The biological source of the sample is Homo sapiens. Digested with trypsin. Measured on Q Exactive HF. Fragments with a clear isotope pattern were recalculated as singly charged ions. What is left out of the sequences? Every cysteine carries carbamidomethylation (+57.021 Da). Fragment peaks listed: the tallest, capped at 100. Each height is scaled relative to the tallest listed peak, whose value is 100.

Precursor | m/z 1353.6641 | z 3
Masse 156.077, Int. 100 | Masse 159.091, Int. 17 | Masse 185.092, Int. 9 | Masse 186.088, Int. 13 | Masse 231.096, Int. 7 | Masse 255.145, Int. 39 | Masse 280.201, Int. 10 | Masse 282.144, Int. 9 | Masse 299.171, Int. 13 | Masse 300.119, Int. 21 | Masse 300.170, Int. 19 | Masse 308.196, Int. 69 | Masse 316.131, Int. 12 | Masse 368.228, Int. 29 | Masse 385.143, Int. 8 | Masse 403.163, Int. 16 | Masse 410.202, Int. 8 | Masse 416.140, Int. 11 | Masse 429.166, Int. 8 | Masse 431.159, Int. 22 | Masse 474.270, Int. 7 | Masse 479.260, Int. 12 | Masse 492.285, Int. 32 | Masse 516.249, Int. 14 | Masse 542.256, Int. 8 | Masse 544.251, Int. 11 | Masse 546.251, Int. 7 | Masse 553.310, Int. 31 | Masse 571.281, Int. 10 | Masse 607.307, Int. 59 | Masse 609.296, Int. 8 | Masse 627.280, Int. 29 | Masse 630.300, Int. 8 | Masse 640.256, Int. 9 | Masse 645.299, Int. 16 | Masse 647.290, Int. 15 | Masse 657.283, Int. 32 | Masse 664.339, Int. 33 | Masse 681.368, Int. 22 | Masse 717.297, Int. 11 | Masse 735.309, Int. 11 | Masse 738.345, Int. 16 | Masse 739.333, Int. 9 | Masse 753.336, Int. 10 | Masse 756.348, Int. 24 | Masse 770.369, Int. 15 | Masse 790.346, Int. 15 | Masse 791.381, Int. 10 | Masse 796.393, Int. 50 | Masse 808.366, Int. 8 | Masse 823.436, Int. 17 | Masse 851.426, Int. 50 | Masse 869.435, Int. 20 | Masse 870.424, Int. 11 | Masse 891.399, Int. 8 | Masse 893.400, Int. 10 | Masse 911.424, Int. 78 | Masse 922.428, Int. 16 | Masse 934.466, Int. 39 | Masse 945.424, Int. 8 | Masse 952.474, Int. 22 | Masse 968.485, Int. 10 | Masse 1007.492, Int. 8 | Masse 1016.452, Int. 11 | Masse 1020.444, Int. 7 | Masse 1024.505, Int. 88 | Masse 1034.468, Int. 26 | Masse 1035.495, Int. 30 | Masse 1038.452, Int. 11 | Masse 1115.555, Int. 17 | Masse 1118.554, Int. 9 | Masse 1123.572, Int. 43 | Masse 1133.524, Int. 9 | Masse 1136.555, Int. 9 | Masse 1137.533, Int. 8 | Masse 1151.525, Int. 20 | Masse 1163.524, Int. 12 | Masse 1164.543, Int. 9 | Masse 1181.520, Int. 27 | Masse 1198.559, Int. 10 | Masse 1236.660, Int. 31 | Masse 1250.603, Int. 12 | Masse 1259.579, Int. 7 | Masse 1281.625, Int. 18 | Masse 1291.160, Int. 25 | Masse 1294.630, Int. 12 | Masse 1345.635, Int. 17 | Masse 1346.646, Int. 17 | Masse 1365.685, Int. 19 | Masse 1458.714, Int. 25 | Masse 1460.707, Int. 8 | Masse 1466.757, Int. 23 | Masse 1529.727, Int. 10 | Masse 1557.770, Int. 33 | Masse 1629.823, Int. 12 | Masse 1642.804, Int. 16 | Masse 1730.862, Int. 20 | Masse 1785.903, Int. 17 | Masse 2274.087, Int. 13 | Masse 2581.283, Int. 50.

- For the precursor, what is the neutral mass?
  Using (m/z − 1.00728) × 3, the mass is 4057.970 Da.

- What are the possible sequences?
  LWESMSTQAFLPSPPLPSDMLTYTELVLDDQGQLVH
Estimated confidence: 99%

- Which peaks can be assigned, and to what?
  156.08 (y1 +H) | 255.15 (y2 +V) | 368.23 (y3 +L) | 553.31 (y5 +GQ) | 681.37 (y6 +Q) | 796.39 (y7 +D) | 911.42 (y8 +D) | 1024.51 (y9 +L) | 1123.57 (y10 +V) | 1236.66 (y11 +L) | 1365.69 (y12 +E) | 1466.76 (y13 +T) | 1629.82 (y14 +Y) | 1730.86 (y15 +T) | 2274.09 (y20) | 1137.53 (y20(2+)) | 2581.28 (y23 +PPL) | 1291.16 (y23(2+)) | 300.17 (b2 +LW) | 516.25 (b4 +ES) | 647.29 (b5 +M) | 1034.47 (b9) | 1181.52 (b10 +F) | 1294.63 (b11 +L) | 1785.90 (b16) | 479.26 (y4-17) | 664.34 (y6-17) | 893.40 (y8-18) | 1007.49 (y9-17) | 945.42 (b8-18) | 1016.45 (b9-18) | 1163.52 (b10-18) | 1460.71 (b13-18) | 1557.77 (b14-18) | 185.09 (internal PS) | 186.09 (internal QG) | 231.10 (internal TE) | 282.14 (internal PSP) | 299.17 (internal GQL) | 300.12 (internal PSD) | 308.20 (internal PPL) | 316.13 (internal WE) | 403.16 (internal WES) | 416.14 (internal DDQG) | 431.16 (internal PSDM) | 492.29 (internal PSPPL) | 607.31 (internal PPLPSD) | 159.09 (W immonium)